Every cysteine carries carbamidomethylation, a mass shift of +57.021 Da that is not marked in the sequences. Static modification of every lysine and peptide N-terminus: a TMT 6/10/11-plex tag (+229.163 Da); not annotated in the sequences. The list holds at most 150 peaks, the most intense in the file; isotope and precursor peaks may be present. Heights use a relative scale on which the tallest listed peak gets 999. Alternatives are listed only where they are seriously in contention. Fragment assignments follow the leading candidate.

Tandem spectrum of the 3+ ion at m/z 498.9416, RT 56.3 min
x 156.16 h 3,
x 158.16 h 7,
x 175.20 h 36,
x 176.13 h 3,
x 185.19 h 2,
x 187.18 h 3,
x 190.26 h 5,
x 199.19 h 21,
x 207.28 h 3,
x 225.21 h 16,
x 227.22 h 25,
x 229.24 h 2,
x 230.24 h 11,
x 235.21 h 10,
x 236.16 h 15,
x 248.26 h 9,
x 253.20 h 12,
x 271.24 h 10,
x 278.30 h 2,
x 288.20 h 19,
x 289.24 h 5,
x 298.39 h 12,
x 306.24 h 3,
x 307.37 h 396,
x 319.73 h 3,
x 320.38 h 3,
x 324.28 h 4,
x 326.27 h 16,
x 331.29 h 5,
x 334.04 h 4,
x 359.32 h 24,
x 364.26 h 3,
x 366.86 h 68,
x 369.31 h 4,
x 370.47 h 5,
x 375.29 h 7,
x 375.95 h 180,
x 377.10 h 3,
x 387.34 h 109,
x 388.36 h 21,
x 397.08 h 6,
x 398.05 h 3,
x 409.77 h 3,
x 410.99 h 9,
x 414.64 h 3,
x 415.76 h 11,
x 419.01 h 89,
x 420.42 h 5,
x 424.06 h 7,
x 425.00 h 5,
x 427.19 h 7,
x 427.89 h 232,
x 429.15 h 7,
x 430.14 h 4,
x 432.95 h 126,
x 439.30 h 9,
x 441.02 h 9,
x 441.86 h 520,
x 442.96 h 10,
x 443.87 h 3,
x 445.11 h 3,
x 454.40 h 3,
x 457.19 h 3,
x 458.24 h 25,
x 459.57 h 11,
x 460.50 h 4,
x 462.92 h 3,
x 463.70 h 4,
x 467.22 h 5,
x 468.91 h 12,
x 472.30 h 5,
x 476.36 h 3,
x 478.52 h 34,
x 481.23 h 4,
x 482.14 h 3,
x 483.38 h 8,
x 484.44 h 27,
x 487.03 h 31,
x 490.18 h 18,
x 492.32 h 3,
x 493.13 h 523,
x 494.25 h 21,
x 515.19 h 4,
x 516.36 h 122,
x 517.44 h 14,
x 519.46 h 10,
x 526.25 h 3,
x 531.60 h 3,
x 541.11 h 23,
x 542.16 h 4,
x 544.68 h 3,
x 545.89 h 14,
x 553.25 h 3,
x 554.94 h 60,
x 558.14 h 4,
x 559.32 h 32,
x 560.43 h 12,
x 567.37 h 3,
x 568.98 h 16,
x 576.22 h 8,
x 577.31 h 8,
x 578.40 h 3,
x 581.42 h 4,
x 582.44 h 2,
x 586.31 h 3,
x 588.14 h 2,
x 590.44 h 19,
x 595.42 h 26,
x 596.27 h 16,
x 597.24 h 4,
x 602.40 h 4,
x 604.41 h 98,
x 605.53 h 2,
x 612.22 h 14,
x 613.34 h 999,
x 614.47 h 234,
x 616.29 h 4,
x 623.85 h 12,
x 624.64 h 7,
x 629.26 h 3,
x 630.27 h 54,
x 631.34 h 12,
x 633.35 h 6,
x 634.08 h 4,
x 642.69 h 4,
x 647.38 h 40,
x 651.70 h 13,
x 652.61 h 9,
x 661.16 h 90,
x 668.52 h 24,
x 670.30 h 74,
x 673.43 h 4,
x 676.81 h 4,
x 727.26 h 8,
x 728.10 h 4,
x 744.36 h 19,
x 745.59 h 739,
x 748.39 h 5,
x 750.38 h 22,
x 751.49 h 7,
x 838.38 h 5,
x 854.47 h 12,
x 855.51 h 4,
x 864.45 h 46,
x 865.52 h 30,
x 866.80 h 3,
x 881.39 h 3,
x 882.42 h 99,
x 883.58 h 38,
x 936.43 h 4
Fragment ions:
m/z 175.20: y1
m/z 387.34: y3
m/z 516.36: y4
m/z 613.34: y5
m/z 307.37: y5²⁺
m/z 750.38: y6
m/z 375.95: y6²⁺
m/z 359.32: b1
m/z 458.24: b2
m/z 559.32: b3
m/z 630.27: b4
m/z 745.59: b5
m/z 882.42: b6
m/z 441.86: b6²⁺
m/z 554.94: b8²⁺
m/z 604.41: b9²⁺
m/z 661.16: b10²⁺
m/z 366.86: y6-H2O²⁺
m/z 864.45: b6-H2O
m/z 432.95: b6-H2O²⁺ or y7²⁺
m/z 493.13: precursor-H2O³⁺
m/z 388.36: y3 isotope
m/z 517.44: y4 isotope
m/z 560.43: b3 isotope
m/z 614.47: y5 isotope
m/z 631.34: b4 isotope
m/z 751.49: y6 isotope
m/z 883.58: b6 isotope
Assignment: EVTADHPEVIR
P(correct): 99%
PTMs: only the fixed ones
Molecular formula: C62[13C]4H108N17[15N]O21
Calculated mass: 1493.8041 Da
Precursor error: -0.8 ppm
Matched intensity: 77%
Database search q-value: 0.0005
Protein match: Cobalamin synthesis protein P47K (PAPYR_6463, A0ABQ8UME8)
Precursor neutral mass: 1493.803 Da
Specificity: one end was not made by the enzyme
Stretches of unproven order: none

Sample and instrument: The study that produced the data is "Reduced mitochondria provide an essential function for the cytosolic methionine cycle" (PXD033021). The biological source of the sample is Paratrimastix pyriformis. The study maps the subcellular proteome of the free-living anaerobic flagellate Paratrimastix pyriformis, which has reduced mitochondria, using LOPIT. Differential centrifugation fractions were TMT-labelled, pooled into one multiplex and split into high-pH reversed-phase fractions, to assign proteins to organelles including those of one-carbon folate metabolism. Conditions of this sample: material: cells; tmt channels: differential centrifugation subcellular fractions (LOPIT). The protease here was trypsin. The mass spectrometer used was Orbitrap Fusion, with CID as the fragmentation method. The fragment scans are low resolution (about ±0.5 m/z).